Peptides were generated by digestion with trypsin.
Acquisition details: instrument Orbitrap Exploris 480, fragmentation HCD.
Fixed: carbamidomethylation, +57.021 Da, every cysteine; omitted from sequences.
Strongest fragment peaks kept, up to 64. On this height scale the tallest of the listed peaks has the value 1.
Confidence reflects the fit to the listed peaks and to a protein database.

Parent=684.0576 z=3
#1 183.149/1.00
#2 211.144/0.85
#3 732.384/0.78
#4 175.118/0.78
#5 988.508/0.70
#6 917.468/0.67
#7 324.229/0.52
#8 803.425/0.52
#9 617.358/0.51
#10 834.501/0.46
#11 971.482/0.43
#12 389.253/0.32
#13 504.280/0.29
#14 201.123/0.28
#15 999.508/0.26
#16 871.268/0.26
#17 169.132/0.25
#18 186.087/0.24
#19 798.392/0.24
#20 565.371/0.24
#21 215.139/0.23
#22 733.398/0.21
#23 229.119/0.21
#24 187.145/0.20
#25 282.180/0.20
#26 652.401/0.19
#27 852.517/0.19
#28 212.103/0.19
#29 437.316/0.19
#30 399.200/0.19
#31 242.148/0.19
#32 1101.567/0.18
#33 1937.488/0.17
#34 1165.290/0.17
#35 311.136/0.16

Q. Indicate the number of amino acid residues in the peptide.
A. Residue count: 19.

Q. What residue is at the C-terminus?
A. Arginine, i.e. R.

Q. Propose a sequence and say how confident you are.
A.
1) PLILQSLSPLANADLDTLR | almost certain, 99%

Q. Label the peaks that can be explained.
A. 175.118 (y1) | 389.253 (y3) | 504.280 (y4) | 617.358 (y5) | 732.384 (y6) | 803.425 (y7) | 917.468 (y8) | 988.508 (y9) | 211.144 (b2) | 324.229 (b3) | 437.316 (b4) | 565.371 (b5) | 652.401 (b6) | 852.517 (b8) | 971.482 (y9-NH3) | 834.501 (b8-H2O) | 183.149 (a2) | 186.087 (internal AN) | 187.145 (internal TL-CO) | 201.123 (internal SL) | 215.139 (internal TL) | 229.119 (internal DL) | 242.148 (internal LQ) | 282.180 (internal PLA)

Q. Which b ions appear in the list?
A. b2, b3, b4, b5, b6 and b8.

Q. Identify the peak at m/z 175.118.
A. The annotation at m/z 175.118 is y1, which stands for the last residue (R), charge 1+.

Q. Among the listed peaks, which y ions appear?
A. y1, y3, y4, y5, y6, y7, y8 and y9.